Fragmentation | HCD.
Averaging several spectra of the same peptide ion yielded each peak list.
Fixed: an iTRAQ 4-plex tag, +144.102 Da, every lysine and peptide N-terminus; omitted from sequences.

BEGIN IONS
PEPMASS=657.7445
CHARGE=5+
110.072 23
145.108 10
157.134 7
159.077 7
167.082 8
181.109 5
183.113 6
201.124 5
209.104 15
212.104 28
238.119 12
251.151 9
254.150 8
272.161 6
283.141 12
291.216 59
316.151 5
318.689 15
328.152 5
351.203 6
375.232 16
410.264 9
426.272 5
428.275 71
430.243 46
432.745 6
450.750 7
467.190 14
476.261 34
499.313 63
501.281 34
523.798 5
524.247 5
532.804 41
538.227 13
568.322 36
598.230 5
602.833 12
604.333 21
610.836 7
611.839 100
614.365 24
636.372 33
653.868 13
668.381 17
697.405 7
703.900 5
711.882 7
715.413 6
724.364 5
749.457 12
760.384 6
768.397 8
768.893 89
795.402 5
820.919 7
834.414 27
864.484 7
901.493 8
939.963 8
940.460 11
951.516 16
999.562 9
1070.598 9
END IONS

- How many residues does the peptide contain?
  A total of 29 residues.

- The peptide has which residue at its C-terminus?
  K = lysine.

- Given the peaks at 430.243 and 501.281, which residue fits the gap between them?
  It works out to 71.038, which fits alanine (A) (residue mass 71.037).

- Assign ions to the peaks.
    291.22 y1 +K
  428.28 y2 +H
  499.31 y3 +A
  636.37 y4 +H
  318.69 y4++
  749.46 y5 +L
  375.23 y5++
  864.48 y6 +D
  432.75 y6++
  951.52 y7 +S
  476.26 y7++
  532.80 y8++ +L
  568.32 y9++ +A
  611.84 y10++ +S
  668.38 y11++ +L
  703.90 y12++ +A
  430.24 b3 +VAD
  501.28 b4 +A
  614.37 b5 +L
  715.41 b6 +T
  999.56 b9 +NAV
  1070.60 b10 +A
  604.33 b11++ +H
  653.87 b12++ +V
  768.89 b14++ +DD
  834.41 b15++ +M
  939.96 b17++ +PN
  410.26 y2-H2O
  523.80 y8-H2O++
  602.83 y10-H2O++
  697.41 b6-H2O
  760.38 b14-NH3++
  159.08 int(SA)
  181.11 int(AH-CO)
  183.11 int(LS-H2O)
  201.12 int(LS)
  209.10 int(AH)
  212.10 int(PN)
  251.15 int(LH)
  254.15 int(ALS-H2O)
  272.16 int(ALS)
  283.14 int(PNA)
  316.15 int(LSD)
  467.19 int(HVDD)
  110.07 imm(H)
  145.11 tag ion
  940.46 b17++ isotope

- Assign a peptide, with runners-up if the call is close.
  VADALTNAVAHVDDMPNALSALSDLHAHK
Probability: 99%

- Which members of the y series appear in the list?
  y1, y2, y3, y4, y5, y6, y7, y8, y9, y10, y11 and y12.

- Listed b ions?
  b3, b4, b5, b6, b9, b10, b11, b12, b14, b15 and b17.

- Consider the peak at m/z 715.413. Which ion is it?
  m/z 715.413: b6, the first 6 residues (VADALT), charge 1+.